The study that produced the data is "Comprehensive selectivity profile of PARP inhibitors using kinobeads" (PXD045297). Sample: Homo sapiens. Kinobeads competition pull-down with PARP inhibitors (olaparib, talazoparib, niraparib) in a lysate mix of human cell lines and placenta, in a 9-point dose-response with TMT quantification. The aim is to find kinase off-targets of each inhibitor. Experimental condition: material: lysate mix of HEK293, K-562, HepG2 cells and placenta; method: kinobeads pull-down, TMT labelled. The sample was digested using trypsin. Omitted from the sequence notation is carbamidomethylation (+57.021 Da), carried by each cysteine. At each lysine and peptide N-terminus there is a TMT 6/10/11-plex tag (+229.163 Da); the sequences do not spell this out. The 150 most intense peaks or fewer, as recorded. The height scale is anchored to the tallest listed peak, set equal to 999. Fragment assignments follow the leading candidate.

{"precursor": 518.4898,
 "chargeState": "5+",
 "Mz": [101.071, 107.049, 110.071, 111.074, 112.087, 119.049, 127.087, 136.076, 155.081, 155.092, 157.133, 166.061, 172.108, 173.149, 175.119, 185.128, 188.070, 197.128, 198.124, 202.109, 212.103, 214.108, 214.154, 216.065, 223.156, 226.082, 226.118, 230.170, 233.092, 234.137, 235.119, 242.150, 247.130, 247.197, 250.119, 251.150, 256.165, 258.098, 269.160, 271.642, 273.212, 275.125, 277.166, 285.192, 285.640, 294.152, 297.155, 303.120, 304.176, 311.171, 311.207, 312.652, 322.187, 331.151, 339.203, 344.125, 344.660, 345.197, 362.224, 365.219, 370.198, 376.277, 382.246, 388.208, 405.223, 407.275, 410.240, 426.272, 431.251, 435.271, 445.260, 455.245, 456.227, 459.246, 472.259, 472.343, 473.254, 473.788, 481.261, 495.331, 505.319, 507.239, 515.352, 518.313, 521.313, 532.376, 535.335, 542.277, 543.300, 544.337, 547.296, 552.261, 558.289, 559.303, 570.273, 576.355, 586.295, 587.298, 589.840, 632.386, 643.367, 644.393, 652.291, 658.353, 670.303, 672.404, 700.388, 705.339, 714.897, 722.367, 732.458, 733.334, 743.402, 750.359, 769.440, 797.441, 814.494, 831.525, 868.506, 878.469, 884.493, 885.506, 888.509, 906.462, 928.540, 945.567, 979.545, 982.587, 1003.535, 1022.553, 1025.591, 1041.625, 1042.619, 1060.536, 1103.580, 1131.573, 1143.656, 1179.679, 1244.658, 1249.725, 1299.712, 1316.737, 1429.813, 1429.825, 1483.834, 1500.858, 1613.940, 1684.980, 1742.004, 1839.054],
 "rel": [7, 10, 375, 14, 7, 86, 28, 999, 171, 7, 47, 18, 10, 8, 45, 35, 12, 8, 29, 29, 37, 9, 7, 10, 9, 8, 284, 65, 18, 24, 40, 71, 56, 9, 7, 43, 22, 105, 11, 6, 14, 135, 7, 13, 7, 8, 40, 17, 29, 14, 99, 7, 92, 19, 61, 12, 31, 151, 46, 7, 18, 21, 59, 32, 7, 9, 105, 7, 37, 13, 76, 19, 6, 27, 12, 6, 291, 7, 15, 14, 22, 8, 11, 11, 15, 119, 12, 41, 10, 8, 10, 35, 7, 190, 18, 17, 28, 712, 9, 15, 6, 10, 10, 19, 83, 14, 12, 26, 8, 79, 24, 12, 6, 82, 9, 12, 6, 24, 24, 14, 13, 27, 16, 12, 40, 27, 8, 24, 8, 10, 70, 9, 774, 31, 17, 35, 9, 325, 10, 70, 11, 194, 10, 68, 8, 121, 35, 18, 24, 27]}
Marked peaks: 175.119 y1, 532.376 y2, 732.458 y4, 831.525 y5, 945.567 y6, 1042.619 y7, 1179.679 y8, 1316.737 y9, 1429.825 y10, 1500.858 y11, 1613.940 y12, 1684.980 y13, 1742.004 y14, 1839.054 y15, 345.197 b1, 473.254 b2, 587.298 b3, 750.359 b4, 515.352 y2-NH3, 644.393 y3-NH3, 814.494 y5-NH3, 928.540 y6-NH3, 1025.591 y7-NH3, 1299.712 y9-NH3, 1483.834 y11-NH3, 455.245 b2-H2O, 456.227 b2-NH3, 570.273 b3-NH3, 733.334 b4-NH3, 445.260 a2, 559.303 a3, 722.367 a4, 127.087 PG-CO internal, 155.081 PG internal, 157.133 AI-CO internal, 185.128 AI internal, 212.103 PN internal, 223.156 IH-CO internal, 226.118 PGA internal, 235.119 HP internal, 242.150 GAI internal, 247.130 HH-CO internal, 251.150 IH internal, 256.165 AIA internal, 275.125 HH internal, 311.171 PNV internal, 322.187 AIH internal, 339.203 PGAI internal, 388.208 IHH internal, 410.240 PGAIA internal, 435.271 IAIH internal, 459.246 AIHH internal, 868.506 PNVAEK internal, 101.071 imm(Q), 110.071 imm(H), 112.087 imm(R-NH3), 136.076 imm(Y), 230.170 tag ion, 111.074 imm(H) M+1
Peptide: DQNYPGAIAIHHPNVAEKR (99%)
Modifications: only the fixed ones
Monoisotopic mass: 2587.4025 Da
Share of listed intensity explained: 78%
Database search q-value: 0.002
Protein match: Protease 1 (P15636)
Residues: 343-361
Species: Achromobacter lyticus
Observed mass: 2587.413 Da
Residues whose order the peaks leave open: A16-E17